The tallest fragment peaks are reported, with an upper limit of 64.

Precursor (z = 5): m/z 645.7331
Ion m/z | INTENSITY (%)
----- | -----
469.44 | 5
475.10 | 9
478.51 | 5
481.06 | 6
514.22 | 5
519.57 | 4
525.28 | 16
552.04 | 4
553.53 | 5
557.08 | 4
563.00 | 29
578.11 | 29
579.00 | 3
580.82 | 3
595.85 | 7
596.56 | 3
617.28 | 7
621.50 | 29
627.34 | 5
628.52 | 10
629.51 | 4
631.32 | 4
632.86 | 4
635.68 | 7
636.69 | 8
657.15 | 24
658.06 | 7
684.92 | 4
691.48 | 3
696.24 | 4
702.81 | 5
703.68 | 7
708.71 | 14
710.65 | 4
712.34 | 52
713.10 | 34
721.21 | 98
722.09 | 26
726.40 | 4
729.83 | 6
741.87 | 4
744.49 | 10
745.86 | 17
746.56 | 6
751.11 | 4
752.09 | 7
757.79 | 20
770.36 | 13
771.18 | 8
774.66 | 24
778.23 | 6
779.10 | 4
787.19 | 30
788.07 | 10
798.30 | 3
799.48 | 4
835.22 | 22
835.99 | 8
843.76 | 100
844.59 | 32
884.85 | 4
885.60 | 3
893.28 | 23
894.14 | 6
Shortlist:
1. MNVRENPNFARENLVQGTPTSLFYKNGK (0.90)
Elemental formula: C141H222N42O43S | Mass error: +2.9 ppm | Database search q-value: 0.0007 | Protein: Putative thioredoxin (MHJ_0380, Q4A9V3) | Species: Mesomycoplasma hyopneumoniae | Measured neutral mass: 3223.629 Da
Peaks accounted for:
628.52  y11²⁺
708.71  y19³⁺
721.21  y13²⁺
744.49  b6
770.36  y14²⁺
787.19  b13²⁺
843.76  b14²⁺
893.28  b15²⁺

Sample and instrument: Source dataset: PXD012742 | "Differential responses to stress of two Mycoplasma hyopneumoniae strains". Species listed for the study: Mesomycoplasma hyopneumoniae J and Mesomycoplasma hyopneumoniae 7448. Protein extracts TCA-acetone precipitated, urea solubilised, reduced, alkylated, trypsin digested, HLB desalted; nanoLC on PepMap C18 with Orbitrap Elite data-dependent top-15 MS/MS, two technical replicates per biological replicate. Sample conditions: strain: 7448; treatment: control (no stress). Digestion was done with trypsin. Setup: LTQ Orbitrap Elite, CID. Expect fragment mass errors of up to 0.5 m/z.